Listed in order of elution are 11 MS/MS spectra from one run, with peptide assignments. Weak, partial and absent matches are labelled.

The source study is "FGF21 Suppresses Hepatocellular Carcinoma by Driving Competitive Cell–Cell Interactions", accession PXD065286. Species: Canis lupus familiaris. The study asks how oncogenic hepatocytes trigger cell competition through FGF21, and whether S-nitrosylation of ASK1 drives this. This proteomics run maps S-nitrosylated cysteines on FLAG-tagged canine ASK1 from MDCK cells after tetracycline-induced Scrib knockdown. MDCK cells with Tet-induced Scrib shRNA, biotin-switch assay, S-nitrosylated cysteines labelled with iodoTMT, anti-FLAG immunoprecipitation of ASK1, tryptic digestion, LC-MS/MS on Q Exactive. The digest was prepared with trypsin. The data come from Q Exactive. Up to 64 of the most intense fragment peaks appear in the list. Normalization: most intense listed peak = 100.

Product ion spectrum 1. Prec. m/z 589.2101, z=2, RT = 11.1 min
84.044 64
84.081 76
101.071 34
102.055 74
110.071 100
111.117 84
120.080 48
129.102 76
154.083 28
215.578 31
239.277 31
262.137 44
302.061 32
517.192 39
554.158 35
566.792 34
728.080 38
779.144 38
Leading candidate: no reliable match

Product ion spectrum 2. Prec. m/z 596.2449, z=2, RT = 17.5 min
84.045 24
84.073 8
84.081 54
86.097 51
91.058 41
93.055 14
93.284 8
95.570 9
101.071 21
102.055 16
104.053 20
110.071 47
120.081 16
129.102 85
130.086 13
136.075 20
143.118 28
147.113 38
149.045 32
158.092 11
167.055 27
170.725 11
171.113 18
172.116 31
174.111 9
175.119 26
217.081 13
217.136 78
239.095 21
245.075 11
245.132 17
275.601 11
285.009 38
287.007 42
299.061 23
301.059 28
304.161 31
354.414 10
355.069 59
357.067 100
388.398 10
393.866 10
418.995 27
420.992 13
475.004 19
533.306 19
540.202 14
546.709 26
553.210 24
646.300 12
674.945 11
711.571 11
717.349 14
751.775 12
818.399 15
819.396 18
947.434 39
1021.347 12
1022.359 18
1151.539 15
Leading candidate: not identified

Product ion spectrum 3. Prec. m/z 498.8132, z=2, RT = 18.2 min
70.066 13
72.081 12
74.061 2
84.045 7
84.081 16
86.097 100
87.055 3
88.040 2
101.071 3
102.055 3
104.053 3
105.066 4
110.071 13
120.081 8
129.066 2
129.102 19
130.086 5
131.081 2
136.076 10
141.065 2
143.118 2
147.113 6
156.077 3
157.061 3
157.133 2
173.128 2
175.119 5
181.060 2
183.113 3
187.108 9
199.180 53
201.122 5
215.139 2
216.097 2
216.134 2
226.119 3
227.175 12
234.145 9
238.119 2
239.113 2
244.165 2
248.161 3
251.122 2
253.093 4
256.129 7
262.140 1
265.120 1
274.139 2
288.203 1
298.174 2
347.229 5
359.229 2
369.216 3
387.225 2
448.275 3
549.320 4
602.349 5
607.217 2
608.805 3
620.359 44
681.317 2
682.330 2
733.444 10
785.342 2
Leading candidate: no peptide assigned

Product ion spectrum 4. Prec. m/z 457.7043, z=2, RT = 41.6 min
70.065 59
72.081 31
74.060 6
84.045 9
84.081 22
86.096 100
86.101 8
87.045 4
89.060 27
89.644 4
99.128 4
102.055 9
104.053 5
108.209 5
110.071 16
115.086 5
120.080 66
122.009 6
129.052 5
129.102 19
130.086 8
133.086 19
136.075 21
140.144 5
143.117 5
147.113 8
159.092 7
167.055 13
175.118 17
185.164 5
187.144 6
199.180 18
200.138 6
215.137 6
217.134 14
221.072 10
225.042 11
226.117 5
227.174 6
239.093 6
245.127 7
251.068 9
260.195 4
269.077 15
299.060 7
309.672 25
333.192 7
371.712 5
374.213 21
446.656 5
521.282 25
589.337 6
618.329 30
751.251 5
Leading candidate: FC[+45.9877]PFAQR (60%)
Marked peaks: 70.065 = immonium P, 84.045 = immonium Q-NH3, 120.080 = immonium F, 175.118 = y1, 269.077 = a2, 309.672 = y5++, 374.213 = y3, 521.282 = y4, 618.329 = y5

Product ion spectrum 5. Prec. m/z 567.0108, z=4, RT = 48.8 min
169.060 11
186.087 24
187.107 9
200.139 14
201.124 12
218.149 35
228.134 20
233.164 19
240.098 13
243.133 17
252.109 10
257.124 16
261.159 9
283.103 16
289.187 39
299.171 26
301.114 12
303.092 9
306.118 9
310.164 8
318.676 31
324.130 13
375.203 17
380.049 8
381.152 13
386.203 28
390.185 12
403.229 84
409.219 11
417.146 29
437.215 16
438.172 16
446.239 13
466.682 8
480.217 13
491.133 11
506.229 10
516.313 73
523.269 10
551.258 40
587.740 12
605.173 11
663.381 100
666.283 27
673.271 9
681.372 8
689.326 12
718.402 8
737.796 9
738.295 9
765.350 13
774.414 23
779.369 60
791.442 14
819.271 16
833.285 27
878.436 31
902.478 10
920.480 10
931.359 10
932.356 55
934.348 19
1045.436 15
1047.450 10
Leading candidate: no peptide assigned

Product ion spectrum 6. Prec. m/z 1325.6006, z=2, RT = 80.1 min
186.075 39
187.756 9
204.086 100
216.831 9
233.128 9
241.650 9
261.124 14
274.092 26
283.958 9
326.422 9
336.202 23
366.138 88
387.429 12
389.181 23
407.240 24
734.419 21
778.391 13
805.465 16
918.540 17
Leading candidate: unknown

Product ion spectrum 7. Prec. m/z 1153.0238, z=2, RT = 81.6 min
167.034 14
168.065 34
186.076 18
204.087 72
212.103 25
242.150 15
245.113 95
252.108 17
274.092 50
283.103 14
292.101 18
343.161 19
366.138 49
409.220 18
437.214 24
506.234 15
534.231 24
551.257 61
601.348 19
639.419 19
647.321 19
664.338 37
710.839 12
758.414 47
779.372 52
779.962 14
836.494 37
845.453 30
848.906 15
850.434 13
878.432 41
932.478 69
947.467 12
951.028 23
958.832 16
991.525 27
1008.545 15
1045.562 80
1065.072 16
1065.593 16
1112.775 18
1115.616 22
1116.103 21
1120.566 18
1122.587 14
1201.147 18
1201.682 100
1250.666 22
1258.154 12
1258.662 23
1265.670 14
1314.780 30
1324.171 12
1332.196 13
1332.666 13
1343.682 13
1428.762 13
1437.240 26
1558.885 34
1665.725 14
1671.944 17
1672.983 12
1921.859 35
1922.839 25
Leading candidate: unknown

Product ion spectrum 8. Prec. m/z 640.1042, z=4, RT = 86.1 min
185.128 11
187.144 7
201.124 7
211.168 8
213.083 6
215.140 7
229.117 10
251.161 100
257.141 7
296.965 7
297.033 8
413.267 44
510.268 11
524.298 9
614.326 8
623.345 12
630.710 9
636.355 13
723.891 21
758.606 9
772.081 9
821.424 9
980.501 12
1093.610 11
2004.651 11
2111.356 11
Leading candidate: unknown

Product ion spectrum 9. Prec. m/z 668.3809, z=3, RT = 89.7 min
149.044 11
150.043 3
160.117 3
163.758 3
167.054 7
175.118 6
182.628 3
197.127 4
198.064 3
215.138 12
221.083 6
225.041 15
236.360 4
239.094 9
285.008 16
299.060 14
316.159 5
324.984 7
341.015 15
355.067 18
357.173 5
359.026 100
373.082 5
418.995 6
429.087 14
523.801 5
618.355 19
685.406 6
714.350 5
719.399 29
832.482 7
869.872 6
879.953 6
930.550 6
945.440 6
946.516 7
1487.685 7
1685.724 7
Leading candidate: ELNLKAFLQNLTSVVASR (90%)
Mass error: -0.1 ppm; Explained intensity: 22%; Bonds covered: 6 of 17
Marked peaks: 175.118 = y1, 215.138 = a2, 316.159 = y3-NH3, 357.173 = b3, 618.355 = y6, 719.399 = y7, 832.482 = y8, 946.516 = y9

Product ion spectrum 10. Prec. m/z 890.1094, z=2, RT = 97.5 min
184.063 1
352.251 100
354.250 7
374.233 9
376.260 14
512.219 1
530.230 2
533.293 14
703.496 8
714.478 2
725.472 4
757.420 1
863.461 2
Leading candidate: none found

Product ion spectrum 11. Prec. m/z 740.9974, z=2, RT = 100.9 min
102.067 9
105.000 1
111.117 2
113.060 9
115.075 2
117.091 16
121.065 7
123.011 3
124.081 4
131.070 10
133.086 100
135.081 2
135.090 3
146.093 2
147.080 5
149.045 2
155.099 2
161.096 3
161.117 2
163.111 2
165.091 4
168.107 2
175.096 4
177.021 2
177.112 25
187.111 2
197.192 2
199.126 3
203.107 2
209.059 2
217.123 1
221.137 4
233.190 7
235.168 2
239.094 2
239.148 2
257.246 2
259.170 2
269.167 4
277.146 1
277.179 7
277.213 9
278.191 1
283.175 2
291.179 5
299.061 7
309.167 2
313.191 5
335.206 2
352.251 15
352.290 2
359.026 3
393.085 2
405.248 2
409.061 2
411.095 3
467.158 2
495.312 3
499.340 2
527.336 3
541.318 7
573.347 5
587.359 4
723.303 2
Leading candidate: none found